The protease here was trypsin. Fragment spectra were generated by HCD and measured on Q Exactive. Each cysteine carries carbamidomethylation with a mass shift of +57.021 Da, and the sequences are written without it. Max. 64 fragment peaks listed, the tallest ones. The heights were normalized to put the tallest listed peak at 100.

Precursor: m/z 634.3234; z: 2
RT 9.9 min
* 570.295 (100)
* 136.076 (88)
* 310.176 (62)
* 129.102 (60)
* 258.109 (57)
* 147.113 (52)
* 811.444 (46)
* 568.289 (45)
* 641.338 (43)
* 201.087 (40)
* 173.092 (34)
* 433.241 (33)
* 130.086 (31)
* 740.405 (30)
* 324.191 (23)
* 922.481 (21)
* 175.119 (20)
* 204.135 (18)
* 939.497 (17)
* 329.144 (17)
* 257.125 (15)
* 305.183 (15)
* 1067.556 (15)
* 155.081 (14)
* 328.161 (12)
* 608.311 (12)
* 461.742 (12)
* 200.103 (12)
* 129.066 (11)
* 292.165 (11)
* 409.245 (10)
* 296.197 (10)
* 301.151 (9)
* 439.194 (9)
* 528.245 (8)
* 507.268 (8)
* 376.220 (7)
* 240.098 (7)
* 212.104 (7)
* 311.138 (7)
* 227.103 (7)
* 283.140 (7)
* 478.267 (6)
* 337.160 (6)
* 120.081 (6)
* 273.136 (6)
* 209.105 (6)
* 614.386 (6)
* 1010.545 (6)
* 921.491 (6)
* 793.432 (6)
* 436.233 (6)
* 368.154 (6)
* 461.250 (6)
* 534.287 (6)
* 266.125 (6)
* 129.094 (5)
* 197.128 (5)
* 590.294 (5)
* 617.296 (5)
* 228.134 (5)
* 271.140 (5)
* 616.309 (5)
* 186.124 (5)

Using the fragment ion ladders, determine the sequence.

Neutral mass 1266.632 Da (precursor m/z 634.3234, 2+).

Stepping through the y ions from the C-terminus, beginning from water plus a proton (19.018):
y1 147.113: +128.095 = K
y2 204.135: +57.022 = G
y3 305.183: +101.048 = T
y4 376.220: +71.037 = A
y5 433.241: +57.021 = G
y6 570.295: +137.054 = H
y7 641.338: +71.043 = A
y8 740.405: +99.067 = V
y9 811.444: +71.039 = A
y10 939.497: +128.053 = Q
y11 1010.545: +71.048 = A
y12 1067.556: +57.011 = G
MH+ - last y ion: 200.08 = maybe A + E; order not shown

b ions, from the N-terminus, starting at a proton (1.007):
b2 201.087: +200.080 = maybe A + E; order not shown
b3 258.109: +57.022 = G
b4 329.144: +71.035 = A
b6 528.245: +199.101 = maybe A + Q; order not shown

Putting the steps together: [gap 200.080]GAQAVAHGATGK. This is not a full sequence.

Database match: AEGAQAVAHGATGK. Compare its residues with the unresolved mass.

200.080 = AE (calculated 200.080)
The whole peptide comes to 1266.632 Da, against 1266.632 measured.

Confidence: confident
Fragment ions:
ion	m/z
y1	147.113
y2	204.135
y3	305.183
y4	376.220
y5	433.241
y6	570.295
y7	641.338
y8	740.405
y9	811.444
y10	939.497
y11	1010.545
y12	1067.556
y12++	534.287
b2	201.087
b3	258.109
b4	329.144
b6	528.245
y1-H2O	129.102
y1-NH3	130.086
y2-H2O	186.124
y9-H2O	793.432
y10-H2O	921.491
y10-NH3	922.481
y10-H2O++	461.250
y10-NH3++	461.742
y13-NH3++	590.294
b3-H2O	240.098
b4-H2O	311.138
b5-H2O	439.194
a2	173.092
a4	301.151
int. GA	129.066
int. AQ	200.103
int. AH	209.105
int. GAQ	257.125
int. AHG	266.125
int. AQA	271.140
int. GAQA	328.161
int. AHGA	337.160